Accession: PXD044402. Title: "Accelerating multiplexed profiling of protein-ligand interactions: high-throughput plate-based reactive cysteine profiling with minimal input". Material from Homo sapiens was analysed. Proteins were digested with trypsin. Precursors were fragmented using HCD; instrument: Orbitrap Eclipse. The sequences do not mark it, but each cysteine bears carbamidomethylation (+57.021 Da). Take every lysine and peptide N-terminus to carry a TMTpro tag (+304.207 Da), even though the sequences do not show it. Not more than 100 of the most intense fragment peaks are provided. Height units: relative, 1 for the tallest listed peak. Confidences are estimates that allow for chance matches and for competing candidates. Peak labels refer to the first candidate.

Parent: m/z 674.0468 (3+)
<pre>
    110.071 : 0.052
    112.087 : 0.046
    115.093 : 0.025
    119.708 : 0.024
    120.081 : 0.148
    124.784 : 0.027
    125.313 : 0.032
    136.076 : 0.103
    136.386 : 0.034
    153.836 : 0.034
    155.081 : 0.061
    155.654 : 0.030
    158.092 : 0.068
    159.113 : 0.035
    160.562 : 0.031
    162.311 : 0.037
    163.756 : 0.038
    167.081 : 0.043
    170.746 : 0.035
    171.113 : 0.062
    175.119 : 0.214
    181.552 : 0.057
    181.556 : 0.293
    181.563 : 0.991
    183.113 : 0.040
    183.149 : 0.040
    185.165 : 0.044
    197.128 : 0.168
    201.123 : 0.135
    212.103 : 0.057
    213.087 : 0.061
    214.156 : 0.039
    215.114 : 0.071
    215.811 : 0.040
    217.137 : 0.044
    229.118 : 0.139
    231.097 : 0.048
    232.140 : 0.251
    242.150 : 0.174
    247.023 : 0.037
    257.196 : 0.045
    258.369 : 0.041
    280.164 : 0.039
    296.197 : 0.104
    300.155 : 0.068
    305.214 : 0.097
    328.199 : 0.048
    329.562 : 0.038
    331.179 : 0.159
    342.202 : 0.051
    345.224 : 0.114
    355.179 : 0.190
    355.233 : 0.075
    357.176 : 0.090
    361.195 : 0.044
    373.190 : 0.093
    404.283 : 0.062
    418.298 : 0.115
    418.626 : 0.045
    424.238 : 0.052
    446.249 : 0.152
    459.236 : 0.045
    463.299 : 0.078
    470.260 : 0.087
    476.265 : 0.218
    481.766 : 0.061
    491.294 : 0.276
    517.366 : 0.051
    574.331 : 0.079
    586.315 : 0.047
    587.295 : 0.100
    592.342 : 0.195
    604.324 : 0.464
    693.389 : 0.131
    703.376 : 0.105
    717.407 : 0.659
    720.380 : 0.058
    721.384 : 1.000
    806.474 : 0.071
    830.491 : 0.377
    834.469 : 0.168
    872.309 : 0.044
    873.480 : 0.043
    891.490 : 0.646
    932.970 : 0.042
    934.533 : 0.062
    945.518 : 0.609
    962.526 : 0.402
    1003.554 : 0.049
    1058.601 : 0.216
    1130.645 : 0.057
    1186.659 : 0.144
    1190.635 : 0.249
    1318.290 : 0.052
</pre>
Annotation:
175.12 → y1+ +R
232.14 → y2+ +G
345.22 → y3+ +L
476.27 → y4+ +M
604.32 → y5+ +Q
717.41 → y6+ +L
830.49 → y7+ +I
945.52 → y8+ +D
1058.60 → y9+ +L
1186.66 → y11+ +GA
491.29 → b1+ +W
592.34 → b2+ +T
721.38 → b3+ +E
834.47 → b4+ +L
891.49 → b5+ +G
962.53 → b6+ +A
1190.64 → b8+ +LD
158.09 → y1-NH3+
215.11 → y2-NH3+
328.20 → y3-NH3+
459.24 → y4-NH3+
587.30 → y5-NH3+
574.33 → b2-H2O+
703.38 → b3-H2O+
873.48 → b5-H2O+
463.30 → a1+
693.39 → a3+
806.47 → a4+
934.53 → a6+
171.11 → internal-LG
201.12 → internal-LD-CO
213.09 → internal-TE-H2O
214.16 → internal-LQ-CO
229.12 → internal-LD
231.10 → internal-TE
242.15 → internal-LQ
300.16 → internal-ELG
342.20 → internal-LDI
355.23 → internal-ILQ
357.18 → internal-GALD
373.19 → internal-LQM
470.26 → internal-DILQ
112.09 → R-NH3 immonium
305.21 → tag ion
First choice: WTELGALDILQMLGR - 99%
Modified residues: only the fixed ones; Elemental formula: C85[13C]7H151N21[15N]2O25S; Theoretical neutral mass: 2019.1148 Da; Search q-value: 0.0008; From protein: U5 small nuclear ribonucleoprotein 200 kDa helicase (SNRNP200, O75643); Protein positions: 841-855; Residues whose order the peaks leave open: none